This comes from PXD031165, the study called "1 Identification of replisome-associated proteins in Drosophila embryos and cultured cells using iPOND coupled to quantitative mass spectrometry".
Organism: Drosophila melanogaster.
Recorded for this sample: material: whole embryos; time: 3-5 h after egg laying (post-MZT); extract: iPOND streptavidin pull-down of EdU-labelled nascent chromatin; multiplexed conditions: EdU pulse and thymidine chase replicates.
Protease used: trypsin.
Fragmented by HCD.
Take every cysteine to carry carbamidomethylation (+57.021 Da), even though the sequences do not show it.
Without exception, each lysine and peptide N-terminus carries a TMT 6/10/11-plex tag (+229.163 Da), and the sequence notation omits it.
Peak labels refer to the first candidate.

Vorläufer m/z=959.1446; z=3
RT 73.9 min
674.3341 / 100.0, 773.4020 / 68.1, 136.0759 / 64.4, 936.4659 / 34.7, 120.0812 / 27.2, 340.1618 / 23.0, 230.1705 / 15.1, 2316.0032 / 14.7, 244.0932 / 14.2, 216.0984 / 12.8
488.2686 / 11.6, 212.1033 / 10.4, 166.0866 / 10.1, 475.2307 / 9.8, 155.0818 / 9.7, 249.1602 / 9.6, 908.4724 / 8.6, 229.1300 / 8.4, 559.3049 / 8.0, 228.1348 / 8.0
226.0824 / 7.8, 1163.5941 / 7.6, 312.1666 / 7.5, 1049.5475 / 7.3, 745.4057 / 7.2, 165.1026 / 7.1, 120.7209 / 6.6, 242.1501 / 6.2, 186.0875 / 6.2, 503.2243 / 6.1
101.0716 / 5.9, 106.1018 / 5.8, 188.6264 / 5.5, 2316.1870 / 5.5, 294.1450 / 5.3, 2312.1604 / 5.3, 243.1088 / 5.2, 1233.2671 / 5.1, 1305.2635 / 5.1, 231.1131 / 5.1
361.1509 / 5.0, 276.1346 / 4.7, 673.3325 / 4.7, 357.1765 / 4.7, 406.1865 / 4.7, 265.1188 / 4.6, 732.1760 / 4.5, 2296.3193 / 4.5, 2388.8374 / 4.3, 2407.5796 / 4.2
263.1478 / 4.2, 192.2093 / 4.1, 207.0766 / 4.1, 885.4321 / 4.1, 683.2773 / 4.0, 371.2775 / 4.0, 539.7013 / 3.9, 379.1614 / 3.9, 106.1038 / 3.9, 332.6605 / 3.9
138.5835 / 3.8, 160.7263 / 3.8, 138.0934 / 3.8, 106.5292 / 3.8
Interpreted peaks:
* 101.0716 = immonium Q
* 120.0812 = immonium F
* 136.0759 = immonium Y
* 155.0818 = internal-PG
* 166.0866 = y1
* 186.0875 = internal-NA
* 212.1033 = internal-PGG
* 216.0984 = internal-TN
* 226.0824 = internal-NE-H2O
* 228.1348 = internal-LN
* 230.1705 = intact tag
* 242.1501 = internal-LQ
* 243.1088 = internal-GNA
* 244.0932 = internal-NE
* 265.1188 = internal-YT
* 276.1346 = internal-QF
* 340.1618 = internal-PGGQ
* 357.1765 = internal-LNE
* 361.1509 = internal-YTN-H2O
* 379.1614 = internal-YTN
* 475.2307 = internal-QFQA
* 488.2686 = b3
* 503.2243 = internal-PGGQY
* 559.3049 = b4
* 674.3341 = b5
* 745.4057 = a6
* 773.4020 = b6
* 908.4724 = a7
* 936.4659 = b7
* 1049.5475 = b8
* 1163.5941 = b9
What it could be: {"SGNADVYLNEIPGGQYTNLQFQAF": "90%"}
Elemental formula: C127[13C]4H192N31[15N]O41
Calculated monoisotopic mass: 2874.4027 Da
Matched intensity: 75%
Bonds covered: 8 of 23
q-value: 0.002
Order not fixed by the main ion series: S1-N3, E10-A23